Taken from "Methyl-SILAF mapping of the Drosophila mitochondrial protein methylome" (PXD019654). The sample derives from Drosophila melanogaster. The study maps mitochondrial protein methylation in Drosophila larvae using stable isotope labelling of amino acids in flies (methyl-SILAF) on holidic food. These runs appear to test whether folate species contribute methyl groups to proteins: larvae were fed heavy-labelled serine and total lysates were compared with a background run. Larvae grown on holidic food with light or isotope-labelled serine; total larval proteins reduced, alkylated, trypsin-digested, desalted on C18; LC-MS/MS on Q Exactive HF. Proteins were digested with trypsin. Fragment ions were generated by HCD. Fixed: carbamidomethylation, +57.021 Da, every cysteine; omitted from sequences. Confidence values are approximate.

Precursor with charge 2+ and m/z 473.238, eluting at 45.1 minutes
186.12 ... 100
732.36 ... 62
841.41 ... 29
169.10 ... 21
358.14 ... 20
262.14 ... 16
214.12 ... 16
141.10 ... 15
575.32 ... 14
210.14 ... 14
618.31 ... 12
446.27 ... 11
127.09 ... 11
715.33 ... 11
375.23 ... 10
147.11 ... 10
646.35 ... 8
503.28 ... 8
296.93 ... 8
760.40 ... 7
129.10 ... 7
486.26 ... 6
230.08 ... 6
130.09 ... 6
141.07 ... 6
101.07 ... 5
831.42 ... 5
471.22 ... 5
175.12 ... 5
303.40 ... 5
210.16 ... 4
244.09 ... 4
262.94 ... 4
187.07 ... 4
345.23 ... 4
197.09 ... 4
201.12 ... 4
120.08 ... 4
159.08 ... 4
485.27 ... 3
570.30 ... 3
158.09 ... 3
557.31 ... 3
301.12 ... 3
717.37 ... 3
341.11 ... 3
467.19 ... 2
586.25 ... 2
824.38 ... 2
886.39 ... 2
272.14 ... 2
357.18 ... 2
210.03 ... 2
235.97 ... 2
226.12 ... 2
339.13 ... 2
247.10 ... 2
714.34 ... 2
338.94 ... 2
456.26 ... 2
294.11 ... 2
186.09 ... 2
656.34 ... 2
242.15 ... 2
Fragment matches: 101.07 (imm. Q), 129.10 (y1-H2O), 130.09 (y1-NH3), 147.11 (y1), 186.12 (a2), 197.09 (b2-NH3), 214.12 (b2), 230.08 (int ND), 242.15 (int QI), 244.09 (int DQ), 262.14 (y2), 357.18 (int DQI), 358.14 (int NDQ), 375.23 (y3), 471.22 (int NDQI), 485.27 (y4-H2O), 486.26 (y4-NH3), 503.28 (y4), 618.31 (y5), 714.34 (y6-H2O), 715.33 (y6-NH3), 732.36 (y6), 831.42 (y7)
Top candidate: NVNDQIDK
Estimated probability: 99%
Bond coverage: 7 of 7
Protein's organism: Drosophila melanogaster
Measured neutral mass: 944.461 Da
Order taken from the database: none